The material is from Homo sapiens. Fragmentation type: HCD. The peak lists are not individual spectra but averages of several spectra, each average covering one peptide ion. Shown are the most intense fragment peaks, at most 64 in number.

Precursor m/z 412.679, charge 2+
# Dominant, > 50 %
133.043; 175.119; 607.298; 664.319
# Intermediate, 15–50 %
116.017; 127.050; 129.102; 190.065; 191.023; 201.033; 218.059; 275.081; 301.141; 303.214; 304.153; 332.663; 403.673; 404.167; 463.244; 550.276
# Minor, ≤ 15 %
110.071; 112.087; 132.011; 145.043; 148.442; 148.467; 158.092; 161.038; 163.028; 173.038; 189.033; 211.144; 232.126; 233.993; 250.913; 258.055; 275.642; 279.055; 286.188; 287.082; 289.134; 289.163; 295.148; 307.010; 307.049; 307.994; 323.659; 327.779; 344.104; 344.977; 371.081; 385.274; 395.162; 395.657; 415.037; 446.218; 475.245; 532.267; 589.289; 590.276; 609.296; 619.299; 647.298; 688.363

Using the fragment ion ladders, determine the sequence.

At charge 2+, a precursor m/z of 412.679 gives a neutral mass of 823.343 Da.

y series (read from the C-terminus; start 19.018, water plus a proton):
y1 175.119: +156.101 = R
y2 303.214: +128.095 = K
y(n) 463.244: +160.030 = perhaps C + G (order unknown)
y(n) 550.276: +87.032 = S
y(n) 607.298: +57.022 = G
y(n) 664.319: +57.021 = G
Delta (MH+ - last y): 160.03 = perhaps C + G (order unknown)

Reading from the N-terminal end, the b series starts at a proton (1.007):
b2 218.059: +217.052 = perhaps C + N (order unknown)
b3 275.081: +57.022 = G

These singly charged ions give only part of the sequence: (160.03 Da)GGS(160.030 Da)KR.

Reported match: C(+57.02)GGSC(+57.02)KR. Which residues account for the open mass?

C(+57.02) accounts for the 160.03 gap (calc. 160.031).
C(+57.02) accounts for the 160.030 gap (calc. 160.031).
The whole peptide comes to 823.343 Da, against 823.343 measured.

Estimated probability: 99%
Peak assignments:
y6 664.319
y5 607.298
a1 133.043
y1 175.119
prec-NH3++ 404.167
y6++ 332.663
y4 550.276
y3 463.244
b2 218.059
prec-H2O++ 403.673
y5++ 304.153
a2 190.065
y2 303.214
b3 275.081
y4++ 275.642
y6-NH3 647.298
internal C(+57.02)K 289.134
y6-H2O++ 323.659
y1-NH3 158.092
y2-NH3 286.188
y5-H2O++ 295.148
b4-H2O 344.104
y5-NH3 590.276
y5-H2O 589.289
imm R-NH3 112.087
y3-NH3 446.218
y4-H2O 532.267